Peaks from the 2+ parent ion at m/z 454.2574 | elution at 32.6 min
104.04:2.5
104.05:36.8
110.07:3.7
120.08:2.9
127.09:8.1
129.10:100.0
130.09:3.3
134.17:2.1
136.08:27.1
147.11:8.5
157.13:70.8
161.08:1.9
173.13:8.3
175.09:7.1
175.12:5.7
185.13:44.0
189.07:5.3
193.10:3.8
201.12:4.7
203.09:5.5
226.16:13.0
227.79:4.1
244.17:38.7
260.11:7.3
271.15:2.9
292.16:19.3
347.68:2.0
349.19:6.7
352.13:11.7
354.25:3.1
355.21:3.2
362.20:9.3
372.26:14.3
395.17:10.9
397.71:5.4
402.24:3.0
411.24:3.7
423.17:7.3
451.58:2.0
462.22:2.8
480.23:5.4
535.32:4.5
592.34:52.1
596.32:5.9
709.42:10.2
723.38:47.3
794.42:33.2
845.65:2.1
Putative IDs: {"LAMGYKPK": 0.99}
Theoretical neutral mass: 906.4997 Da
Cleavages seen: 7 of 7
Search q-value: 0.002
Protein: Trifunctional enzyme subunit beta, mitochondrial (Hadhb, Q99JY0)
Residues: 328-335
Precursor neutral mass: 906.500 Da
Order taken from the database: none
Peak annotations:
147.11	y1
244.17	y2
372.26	y3
535.32	y4
592.34	y5
723.38	y6
362.20	y6^2
794.42	y7
397.71	y7^2
185.13	b2
129.10	y1-H2O
130.09	y1-NH3
226.16	y2-H2O
354.25	y3-H2O
157.13	a2
161.08	internal MG-CO
175.09	internal AM-CO
189.07	internal MG
203.09	internal AM
260.11	internal AMG
292.16	internal YK
349.19	internal GYK
352.13	internal MGY
423.17	internal AMGY
480.23	internal MGYK
104.05	imm. M
136.08	imm. Y

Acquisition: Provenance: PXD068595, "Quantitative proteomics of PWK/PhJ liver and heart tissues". The sample material stems from Mus musculus. Sample details: strain: PWK/PhJ; material: heart. The sample was digested using trypsin. Data were collected with HCD fragmentation on Orbitrap Exploris 480.